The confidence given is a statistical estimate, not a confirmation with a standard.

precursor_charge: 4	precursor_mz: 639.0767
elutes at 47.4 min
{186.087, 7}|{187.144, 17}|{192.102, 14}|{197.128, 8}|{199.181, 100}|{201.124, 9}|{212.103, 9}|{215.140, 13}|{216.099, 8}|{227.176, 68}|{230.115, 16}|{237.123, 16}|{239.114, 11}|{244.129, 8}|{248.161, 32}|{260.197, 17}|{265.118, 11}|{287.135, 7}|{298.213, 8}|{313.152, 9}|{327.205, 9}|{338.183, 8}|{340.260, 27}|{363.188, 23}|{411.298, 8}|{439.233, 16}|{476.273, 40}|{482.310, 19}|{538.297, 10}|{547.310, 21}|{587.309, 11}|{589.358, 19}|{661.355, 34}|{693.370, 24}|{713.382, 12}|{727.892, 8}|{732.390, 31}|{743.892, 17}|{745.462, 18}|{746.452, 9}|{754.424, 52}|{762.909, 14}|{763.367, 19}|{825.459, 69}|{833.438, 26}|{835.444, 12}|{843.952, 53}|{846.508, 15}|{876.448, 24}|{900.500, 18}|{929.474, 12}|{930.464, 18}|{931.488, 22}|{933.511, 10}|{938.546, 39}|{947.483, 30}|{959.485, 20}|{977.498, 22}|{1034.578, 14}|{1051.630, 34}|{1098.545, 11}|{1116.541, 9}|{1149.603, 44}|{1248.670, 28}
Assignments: y2 +TK (248.161); y3 +D (363.188); y4 +L (476.273); y5 +A (547.310); y6 +N (661.355); y7 +A (732.390); y8 +T (833.438); y9 +N (947.483); b2 +YT (265.118); b7 (763.367); b8 +L (876.448); b9 +T (977.498); y9-18 (929.474); y9-17 (930.464); y10-17 (1116.541); b9-18 (959.485); b11-18^2 (587.309); a2 (237.123); int. NTA (287.135); int. KPT (327.205)
Candidates, best first:
1. YTDKPTGLTLTQTWNTANALDTK (almost certain, 99%)
Modifications: none
Elemental formula: C112H177N29O39
Precursor mass error: +0.7 ppm
Bond coverage: 12 of 22
Organism: Gibberella zeae
Measured neutral mass: 2552.278 Da
Order not shown by the fragments: Y1-T2, D3-G7, L10-W14, T22-K23

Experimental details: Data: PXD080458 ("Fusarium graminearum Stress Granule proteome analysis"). Sample origin: Fusarium graminearum. Sample conditions: extract: stress granule-enriched fraction. The digesting enzyme was trypsin. What were the spectra measured on? Q Exactive.